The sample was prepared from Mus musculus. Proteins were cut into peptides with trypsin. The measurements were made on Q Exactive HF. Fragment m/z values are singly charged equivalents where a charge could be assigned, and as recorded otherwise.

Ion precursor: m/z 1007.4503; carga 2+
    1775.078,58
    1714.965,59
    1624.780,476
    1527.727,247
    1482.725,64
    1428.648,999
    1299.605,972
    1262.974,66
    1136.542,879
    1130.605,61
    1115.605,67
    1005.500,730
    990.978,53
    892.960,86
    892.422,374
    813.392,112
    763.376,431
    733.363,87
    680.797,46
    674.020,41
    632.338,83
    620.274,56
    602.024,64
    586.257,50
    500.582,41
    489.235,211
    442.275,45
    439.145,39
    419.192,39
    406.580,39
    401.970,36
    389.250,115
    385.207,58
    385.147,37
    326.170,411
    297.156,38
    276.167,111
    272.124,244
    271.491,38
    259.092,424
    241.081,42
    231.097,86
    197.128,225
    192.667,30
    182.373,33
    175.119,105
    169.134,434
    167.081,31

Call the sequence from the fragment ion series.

For the precursor at m/z 1007.4503 in charge state 2+, the neutral mass is 2012.886 Da.

Series: y; read from: C-terminus; start: water plus a proton (19.018):
y1 175.119: +156.101 = R
y2 276.167: +101.048 = T
y3 389.250: +113.083 = L/I
y5 632.338: +243.088 = a gap consistent with D + Q, or E + N, or G + W
y6 763.376: +131.038 = M
y7 892.422: +129.046 = E
y8 1005.500: +113.078 = L/I
y9 1136.542: +131.042 = M
y10 1299.605: +163.063 = Y
y11 1428.648: +129.043 = E
y12 1527.727: +99.079 = V
y13 1624.780: +97.053 = P
End of the y ladder to MH+: 389.11 = a stretch that the mass alone does not identify

b ladder from the N-terminus, baseline proton = 1.007:
b2 259.092: +258.085 = a gap consistent with E + E
b(n) 586.257: +327.165 = a stretch that the mass alone does not identify

Given the precursor mass, the b ion at 259.092 and the y ion at 1624.780 break bonds that are 131.03 apart: M

From these steps alone: [258.085 Da]MPVEYMLEM[243.088 Da]LTR. Each L may be isoleucine.

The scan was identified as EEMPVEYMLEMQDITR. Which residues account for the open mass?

- EE: calculated 258.085, observed 258.085
- QD: calculated 243.086, observed 243.088
Its calculated mass is 2012.889 Da, and the precursor gives 2012.886.

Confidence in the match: 99%
Matched peaks: 175.119 (y1+ +R); 276.167 (y2+ +T); 389.250 (y3+ +I); 632.338 (y5+ +QD); 763.376 (y6+ +M); 892.422 (y7+ +E); 1005.500 (y8+ +L); 1136.542 (y9+ +M); 1299.605 (y10+ +Y); 1428.648 (y11+ +E); 1527.727 (y12+ +V); 1624.780 (y13+ +P); 259.092 (b2+ +EE); 586.257 (b5+ +MPV); 241.081 (b2-H2O+); 231.097 (a2+); 169.134 (int PV-CO); 197.128 (int PV); 326.170 (int PVE); 489.235 (int PVEY); 620.274 (int PVEYM); 733.363 (int PVEYML)